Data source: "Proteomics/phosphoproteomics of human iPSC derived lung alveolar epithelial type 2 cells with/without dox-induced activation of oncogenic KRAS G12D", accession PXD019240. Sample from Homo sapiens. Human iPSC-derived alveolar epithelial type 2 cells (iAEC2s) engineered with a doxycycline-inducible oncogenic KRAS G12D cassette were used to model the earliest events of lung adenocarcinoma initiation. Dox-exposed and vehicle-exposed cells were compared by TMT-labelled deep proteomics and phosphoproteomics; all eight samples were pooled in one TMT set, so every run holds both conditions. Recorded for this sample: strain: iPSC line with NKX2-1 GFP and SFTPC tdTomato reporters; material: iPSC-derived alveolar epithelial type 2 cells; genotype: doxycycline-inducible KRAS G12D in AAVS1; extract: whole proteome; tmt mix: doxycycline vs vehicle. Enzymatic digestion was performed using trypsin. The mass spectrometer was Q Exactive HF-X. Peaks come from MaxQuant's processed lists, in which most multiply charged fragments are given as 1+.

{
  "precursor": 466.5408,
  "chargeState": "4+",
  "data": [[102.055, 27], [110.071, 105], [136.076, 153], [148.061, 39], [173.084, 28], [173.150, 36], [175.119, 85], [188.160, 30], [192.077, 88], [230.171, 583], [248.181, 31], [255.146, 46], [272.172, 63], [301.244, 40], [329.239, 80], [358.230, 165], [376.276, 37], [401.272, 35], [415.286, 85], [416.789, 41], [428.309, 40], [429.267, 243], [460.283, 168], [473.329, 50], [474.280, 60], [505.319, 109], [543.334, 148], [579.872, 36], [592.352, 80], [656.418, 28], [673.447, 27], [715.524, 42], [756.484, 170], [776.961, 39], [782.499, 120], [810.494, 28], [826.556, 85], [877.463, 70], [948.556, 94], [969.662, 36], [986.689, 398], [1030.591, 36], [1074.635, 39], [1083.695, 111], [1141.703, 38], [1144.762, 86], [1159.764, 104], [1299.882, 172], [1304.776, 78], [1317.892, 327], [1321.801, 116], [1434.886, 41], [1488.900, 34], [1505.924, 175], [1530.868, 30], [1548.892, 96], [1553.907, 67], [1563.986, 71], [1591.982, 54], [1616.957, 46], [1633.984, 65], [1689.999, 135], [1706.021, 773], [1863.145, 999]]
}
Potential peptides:
1. [TMT6plex]-QALYGDK[TMT6plex]K[TMT6plex]PR - almost certain
PTMs: a TMT 6/10/11-plex tag on the N-terminus, a TMT 6/10/11-plex tag on K7 and a TMT 6/10/11-plex tag on K8; Error: -0.3 ppm; Bonds covered: 7 of 9; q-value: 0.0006; From protein: Regulation of nuclear pre-mRNA domain-containing protein 1A (RPRD1A, Q96P16); Position in protein: 127-136; Species: Homo sapiens; Residues the ladder does not order: G5-D6
Ions assigned:
y1 +R: 175.119
y2 +P: 272.172
y4 +K[TMT6plex]K[TMT6plex]: 986.689
y6++ +GD: 579.872
y7 +Y: 1321.801
y8 +L: 1434.886
y9 +A: 1505.924
b1 +[TMT6plex]-Q: 358.230
b2 +A: 429.267
b6: 877.463
b8 +K[TMT6plex]K[TMT6plex]: 1591.982
y2-NH3: 255.146
y4-NH3: 969.662
y6-NH3: 1141.703
y7-NH3: 1304.776
y9-NH3: 1488.900
a2: 401.272
a8: 1563.986
precursor: 1863.145
imm(Y): 136.076
intact tag: 230.171